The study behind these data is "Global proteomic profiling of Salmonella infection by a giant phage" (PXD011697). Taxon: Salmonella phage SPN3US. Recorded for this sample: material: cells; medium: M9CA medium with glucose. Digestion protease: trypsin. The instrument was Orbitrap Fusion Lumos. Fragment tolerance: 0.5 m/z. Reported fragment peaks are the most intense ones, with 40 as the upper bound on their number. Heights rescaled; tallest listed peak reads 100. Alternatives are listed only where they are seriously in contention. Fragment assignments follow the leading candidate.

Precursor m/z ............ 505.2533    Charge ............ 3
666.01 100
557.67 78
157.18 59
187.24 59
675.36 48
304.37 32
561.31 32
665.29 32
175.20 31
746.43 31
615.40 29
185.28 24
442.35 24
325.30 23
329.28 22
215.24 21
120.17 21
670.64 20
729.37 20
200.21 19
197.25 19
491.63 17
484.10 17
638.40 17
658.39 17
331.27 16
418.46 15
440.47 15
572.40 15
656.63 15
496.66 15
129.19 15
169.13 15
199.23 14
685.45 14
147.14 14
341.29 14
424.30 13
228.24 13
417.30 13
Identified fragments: 175.20 y1+ +R, 331.27 y2+ +R, 304.37 y4++ +FE, 418.46 y6++ +ID, 484.10 y7++ +M, 557.67 y8++ +F, 665.29 y10++ +TD, 185.28 b2+ +AL, 670.64 b11++, 442.35 y3-H2O+, 157.18 a2+ or y1-H2O+, 120.17 imm(F)
Plausible peptides:
* ALTDFMIDFERR, probability 99%
Mass error: -0.9 ppm | Matched intensity: 36% | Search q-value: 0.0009 | Precursor neutral mass: 1512.738 Da